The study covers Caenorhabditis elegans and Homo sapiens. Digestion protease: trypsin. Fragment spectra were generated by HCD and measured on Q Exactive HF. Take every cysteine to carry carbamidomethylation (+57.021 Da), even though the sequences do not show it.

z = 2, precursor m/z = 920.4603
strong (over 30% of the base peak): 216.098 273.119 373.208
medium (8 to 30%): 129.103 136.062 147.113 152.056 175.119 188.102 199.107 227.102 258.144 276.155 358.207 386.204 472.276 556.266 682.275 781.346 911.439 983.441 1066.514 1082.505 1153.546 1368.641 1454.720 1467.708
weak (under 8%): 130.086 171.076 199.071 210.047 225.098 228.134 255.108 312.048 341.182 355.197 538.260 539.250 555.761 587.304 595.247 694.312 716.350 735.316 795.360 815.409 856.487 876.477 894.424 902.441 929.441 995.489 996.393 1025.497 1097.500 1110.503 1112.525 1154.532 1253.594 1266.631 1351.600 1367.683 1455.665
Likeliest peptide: NTGISTISHNVEDVPEK, very strong, 99%
Modifications: none
Chemical formula: C77H126N22O30
Monoisotopic mass: 1838.9010 Da
Mass error: +2.7 ppm
Matched intensity: 71%
Source protein: Major facilitator superfamily (MFS) profile domain-containing protein (mfsc-1, D1MN75)
Position in protein: 485-501
Neutral mass: 1838.906 Da
Fragment ions: 147.11 y1 +K, 276.16 y2 +E, 373.21 y3 +P, 472.28 y4 +V, 587.30 y5 +D, 716.35 y6 +E, 815.41 y7 +V, 1066.51 y9 +HN, 1153.55 y10 +S, 1266.63 y11 +I, 1367.68 y12 +T, 1454.72 y13 +S, 216.10 b2 +NT, 273.12 b3 +G, 386.20 b4 +I, 1025.50 b10, 1368.64 b13 +VED, 1467.71 b14 +V, 129.10 y1-H2O, 130.09 y1-NH3, 258.14 y2-H2O, 355.20 y3-H2O, 199.07 b2-NH3, 255.11 b3-H2O, 556.27 b6-H2O, 894.42 b9-NH3, 1351.60 b13-NH3, 188.10 a2, 358.21 a4, 199.11 PE-CO internal, 225.10 SH internal, 227.10 PE internal